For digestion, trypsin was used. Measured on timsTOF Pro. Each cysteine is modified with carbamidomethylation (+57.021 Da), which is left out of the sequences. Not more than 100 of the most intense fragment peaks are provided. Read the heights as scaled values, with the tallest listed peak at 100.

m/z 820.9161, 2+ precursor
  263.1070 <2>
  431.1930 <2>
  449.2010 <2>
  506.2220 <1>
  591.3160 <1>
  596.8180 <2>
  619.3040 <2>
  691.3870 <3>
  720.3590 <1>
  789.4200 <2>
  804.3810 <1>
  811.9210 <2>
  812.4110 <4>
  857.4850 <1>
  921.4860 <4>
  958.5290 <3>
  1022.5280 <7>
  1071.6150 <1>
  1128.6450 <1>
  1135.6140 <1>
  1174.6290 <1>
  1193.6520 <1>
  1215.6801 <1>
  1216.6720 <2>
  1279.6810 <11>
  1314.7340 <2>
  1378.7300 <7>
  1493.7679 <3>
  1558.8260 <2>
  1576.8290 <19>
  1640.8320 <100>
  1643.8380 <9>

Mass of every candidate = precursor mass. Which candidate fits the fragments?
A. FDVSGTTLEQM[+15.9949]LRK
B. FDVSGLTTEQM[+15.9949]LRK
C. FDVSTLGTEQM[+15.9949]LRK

B, FDVSGLTTEQM[+15.9949]LRK.

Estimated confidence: almost certain
Labelled peaks:
mz,ion
263.1070,b2
431.1930,b4-H2O
449.2010,b4
506.2220,b5
591.3160,a6
596.8180,y10²⁺
619.3040,b6
691.3870,y5
720.3590,b7
811.9210,prec-H2O²⁺
812.4110,prec-NH3²⁺
857.4850,y7-CH4SO
921.4860,y7
958.5290,y8-CH4SO
1022.5280,y8
1071.6150,y9-CH4SO
1135.6140,y9
1174.6290,y10-H2O
1279.6810,y11
1314.7340,y12-CH4SO
1378.7300,y12
1493.7679,y13
1640.8320,prec